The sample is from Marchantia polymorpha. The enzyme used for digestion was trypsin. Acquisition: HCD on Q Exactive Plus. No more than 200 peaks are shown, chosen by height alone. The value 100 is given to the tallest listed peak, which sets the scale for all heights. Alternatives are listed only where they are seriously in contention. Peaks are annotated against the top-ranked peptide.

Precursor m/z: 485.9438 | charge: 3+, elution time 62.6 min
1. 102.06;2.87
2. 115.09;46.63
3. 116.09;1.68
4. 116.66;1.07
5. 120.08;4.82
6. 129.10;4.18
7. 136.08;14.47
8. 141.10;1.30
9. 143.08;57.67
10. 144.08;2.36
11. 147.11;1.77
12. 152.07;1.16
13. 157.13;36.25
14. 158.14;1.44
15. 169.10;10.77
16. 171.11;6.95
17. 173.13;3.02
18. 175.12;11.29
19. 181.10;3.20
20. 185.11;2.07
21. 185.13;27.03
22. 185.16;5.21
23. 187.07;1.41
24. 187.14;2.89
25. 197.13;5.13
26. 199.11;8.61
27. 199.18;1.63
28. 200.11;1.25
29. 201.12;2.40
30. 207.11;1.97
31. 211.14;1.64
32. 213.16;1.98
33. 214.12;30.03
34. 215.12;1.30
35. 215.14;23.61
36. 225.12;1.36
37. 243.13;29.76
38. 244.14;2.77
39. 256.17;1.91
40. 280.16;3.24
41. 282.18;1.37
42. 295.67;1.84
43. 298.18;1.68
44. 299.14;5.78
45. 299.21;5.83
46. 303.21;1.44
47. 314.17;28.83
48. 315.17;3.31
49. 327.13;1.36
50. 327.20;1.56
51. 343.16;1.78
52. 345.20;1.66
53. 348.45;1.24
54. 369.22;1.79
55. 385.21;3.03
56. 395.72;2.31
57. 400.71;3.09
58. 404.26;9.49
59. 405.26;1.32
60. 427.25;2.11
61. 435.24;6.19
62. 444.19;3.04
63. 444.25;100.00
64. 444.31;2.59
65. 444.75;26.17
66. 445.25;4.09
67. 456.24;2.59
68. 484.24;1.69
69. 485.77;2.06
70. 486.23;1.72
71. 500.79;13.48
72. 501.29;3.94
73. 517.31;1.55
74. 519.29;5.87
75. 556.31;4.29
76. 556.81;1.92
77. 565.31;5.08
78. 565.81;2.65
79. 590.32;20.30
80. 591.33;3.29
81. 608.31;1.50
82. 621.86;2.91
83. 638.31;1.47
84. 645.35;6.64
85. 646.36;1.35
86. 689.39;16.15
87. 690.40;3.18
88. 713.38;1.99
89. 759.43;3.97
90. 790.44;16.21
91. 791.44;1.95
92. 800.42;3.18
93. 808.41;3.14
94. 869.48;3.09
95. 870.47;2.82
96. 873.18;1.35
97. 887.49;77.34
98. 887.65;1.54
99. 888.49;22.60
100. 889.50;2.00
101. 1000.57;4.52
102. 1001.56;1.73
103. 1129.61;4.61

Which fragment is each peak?
y1 +R at 175.12 | y2 +K at 303.21 | y3 +T at 404.26 | y4 +D at 519.29 | y5 +A at 590.32 | y5++ at 295.67 | y6 +V at 689.39 | y6++ at 345.20 | y7 +T at 790.44 | y7++ at 395.72 | y8 +P at 887.49 | y8++ at 444.25 | y9 +I at 1000.57 | y9++ at 500.79 | y10 +E at 1129.61 | y10++ at 565.31 | y11++ +I at 621.86 | b2 +AA at 143.08 | b3 +A at 214.12 | b4 +I at 327.20 | b5 +E at 456.24 | y8-H2O at 869.48 | y8-NH3 at 870.47 | y8-H2O++ at 435.24 | y10-H2O++ at 556.31 | a2 at 115.09 | a4 at 299.21 | int(AI-CO) at 157.13 | int(VA) at 171.11 | int(TV-CO) at 173.13 | int(PT-H2O) at 181.10 | int(AI) at 185.13 | int(AD) at 187.07 | int(PT) at 199.11 | int(TV) at 201.12 | int(IP) at 211.14 | int(IE-CO) at 215.14 | int(IE-H2O) at 225.12 | int(IE) at 243.13 | int(AAI) at 256.17 | int(PTV-H2O) at 280.16 | int(PTV) at 298.18 | int(AIE) at 314.17 | int(AAIE) at 385.21 | int(AIEI) at 427.25 | int(PTVAD) at 484.24 | immonium E at 102.06 | a2 isotope at 116.09 | b2 isotope at 144.08 | int(AI-CO) isotope at 158.14 | int(PT) isotope at 200.11 | b3 isotope at 215.12 | int(IE) isotope at 244.14 | int(AIE) isotope at 315.17 | y3 isotope at 405.26 | y8++ isotope at 444.75 | y8++ 2nd isotope at 445.25 | y9++ isotope at 501.29 | y10-H2O++ isotope at 556.81 | y10++ isotope at 565.81 | y5 isotope at 591.33 | y6 isotope at 690.40 | y7 isotope at 791.44 | y8 isotope at 888.49 | y8 2nd isotope at 889.50

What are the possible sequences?
AAAIEIPTVADTKR (0.99)